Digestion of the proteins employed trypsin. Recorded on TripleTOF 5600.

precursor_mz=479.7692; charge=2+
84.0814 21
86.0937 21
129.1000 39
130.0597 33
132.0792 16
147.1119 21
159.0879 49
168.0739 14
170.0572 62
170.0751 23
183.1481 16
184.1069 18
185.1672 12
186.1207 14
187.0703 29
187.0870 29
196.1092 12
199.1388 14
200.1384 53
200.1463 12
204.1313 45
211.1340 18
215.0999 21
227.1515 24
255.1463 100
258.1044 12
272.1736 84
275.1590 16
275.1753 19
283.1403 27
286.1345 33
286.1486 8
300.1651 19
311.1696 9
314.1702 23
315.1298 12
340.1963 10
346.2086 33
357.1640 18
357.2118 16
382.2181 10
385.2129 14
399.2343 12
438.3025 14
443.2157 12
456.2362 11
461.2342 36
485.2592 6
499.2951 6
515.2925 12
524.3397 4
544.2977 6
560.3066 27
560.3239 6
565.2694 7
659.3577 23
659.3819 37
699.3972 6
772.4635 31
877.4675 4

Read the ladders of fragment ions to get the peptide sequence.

The precursor ion (m/z 479.7692, charge 2+) has a neutral mass of 957.524 Da.

Here is the y series, read from the C-terminus and starting from water plus a proton (19.018):
y1 147.1119: +128.0941 = K
y2 204.1313: +57.0194 = G
y3 275.1753: +71.0440 = A
y4 346.2086: +71.0333 = A
y5 461.2342: +115.0256 = D
y6 560.3066: +99.0724 = V
y7 659.3819: +99.0753 = V
y8 772.4635: +113.0816 = L/I
From the final y ion to the whole peptide (MH+): 186.07 = W

b ladder, read from the N-terminal end, beginning with a proton (1.007):
b2 300.1651: +299.1578 = a gap (could be L/I + W, in either order)
b3 399.2343: +99.0692 = V

Peptide: WLVVDAAGK | calculated mass: 957.528 Da. The mass differences alone cannot distinguish L from I.

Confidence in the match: 99%
Ions assigned:
| m/z | ion |
|---|---|
| 84.08 | immonium K-NH3 |
| 86.09 | immonium L/I |
| 147.11 | y1 |
| 204.13 | y2 |
| 272.17 | a2 |
| 275.18 | y3 |
| 300.17 | b2 |
| 314.17 | internal VVD |
| 315.13 | internal DAAG |
| 346.21 | y4 |
| 399.23 | b3 |
| 461.23 | y5 |
| 560.31 | y6 |
| 659.38 | y7 |
| 772.46 | y8 |